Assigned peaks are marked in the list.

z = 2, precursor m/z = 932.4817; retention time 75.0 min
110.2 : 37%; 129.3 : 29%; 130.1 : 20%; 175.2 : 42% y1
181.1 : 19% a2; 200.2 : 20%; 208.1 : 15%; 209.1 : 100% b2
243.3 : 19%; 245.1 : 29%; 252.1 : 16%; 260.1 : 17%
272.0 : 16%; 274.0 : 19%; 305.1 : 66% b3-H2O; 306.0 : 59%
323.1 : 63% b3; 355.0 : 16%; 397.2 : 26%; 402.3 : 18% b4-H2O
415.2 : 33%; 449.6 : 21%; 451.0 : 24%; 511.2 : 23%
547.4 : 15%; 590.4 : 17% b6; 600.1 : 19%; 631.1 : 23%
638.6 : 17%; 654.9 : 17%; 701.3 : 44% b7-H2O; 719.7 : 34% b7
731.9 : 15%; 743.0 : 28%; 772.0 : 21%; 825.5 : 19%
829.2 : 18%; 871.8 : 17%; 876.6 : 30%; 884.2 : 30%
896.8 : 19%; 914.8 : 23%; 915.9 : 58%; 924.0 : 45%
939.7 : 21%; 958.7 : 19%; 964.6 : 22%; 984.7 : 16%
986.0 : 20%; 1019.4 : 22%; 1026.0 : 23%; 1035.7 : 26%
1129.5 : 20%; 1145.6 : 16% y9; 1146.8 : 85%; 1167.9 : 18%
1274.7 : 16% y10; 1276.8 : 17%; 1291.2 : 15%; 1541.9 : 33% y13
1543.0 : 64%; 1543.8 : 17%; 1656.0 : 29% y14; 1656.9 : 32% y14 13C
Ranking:
1. HANPGLEGQEMWLILR (confidence 90%)
Share of listed intensity explained: 30%
Cleavages seen: 5 of 15
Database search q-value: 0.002

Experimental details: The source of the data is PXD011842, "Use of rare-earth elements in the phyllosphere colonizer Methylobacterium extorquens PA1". The sample was prepared from Methylorubrum extorquens PA1. Conditions of this sample: strain: PA1; material: bacterial cells. The sample was digested using trypsin. Peptides were fragmented with HCD and the spectra were recorded on Orbitrap Fusion. The fragment scans are low resolution (about ±0.5 m/z).